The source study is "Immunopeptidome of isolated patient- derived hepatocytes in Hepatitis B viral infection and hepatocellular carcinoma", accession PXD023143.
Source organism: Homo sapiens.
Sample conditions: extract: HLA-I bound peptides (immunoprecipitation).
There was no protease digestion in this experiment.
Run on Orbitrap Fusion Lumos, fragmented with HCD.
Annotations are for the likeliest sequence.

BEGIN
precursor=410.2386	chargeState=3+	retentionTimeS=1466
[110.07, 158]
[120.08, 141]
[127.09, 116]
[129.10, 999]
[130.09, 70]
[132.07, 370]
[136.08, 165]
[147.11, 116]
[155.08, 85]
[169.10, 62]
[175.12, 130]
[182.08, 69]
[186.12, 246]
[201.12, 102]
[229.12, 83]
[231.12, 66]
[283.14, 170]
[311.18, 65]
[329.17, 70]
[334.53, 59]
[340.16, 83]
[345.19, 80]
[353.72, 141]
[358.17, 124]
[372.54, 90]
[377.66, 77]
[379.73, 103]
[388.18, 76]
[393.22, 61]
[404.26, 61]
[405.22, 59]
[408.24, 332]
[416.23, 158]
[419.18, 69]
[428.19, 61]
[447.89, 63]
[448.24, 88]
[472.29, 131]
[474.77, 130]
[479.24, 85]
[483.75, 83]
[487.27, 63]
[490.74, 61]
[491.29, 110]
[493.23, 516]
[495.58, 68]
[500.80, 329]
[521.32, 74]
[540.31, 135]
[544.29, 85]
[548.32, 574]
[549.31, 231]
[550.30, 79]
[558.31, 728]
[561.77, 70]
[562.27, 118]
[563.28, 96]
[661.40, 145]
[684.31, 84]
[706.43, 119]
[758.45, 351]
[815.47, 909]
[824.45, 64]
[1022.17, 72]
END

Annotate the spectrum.
y1 +R 175.12 | y3 +KT 404.26 | y4 +S 491.29 | y5 +G 548.32 | y6 +I 661.40 | y7 +P 758.45 | y7^2 379.73 | y8 +G 815.47 | y8^2 408.24 | y9^2 +K 472.29 | y10^2 +G 500.80 | y11^2 +D 558.31 | y11^3 372.54 | b2 +ID 229.12 | y11-H2O^2 549.31 | b6-H2O 550.30 | a2 201.12 | int GP-CO 127.09 | int GP 155.08 | int GK 186.12 | int DGKG 358.17

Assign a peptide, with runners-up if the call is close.
IDGKGPIGSKTR (secure)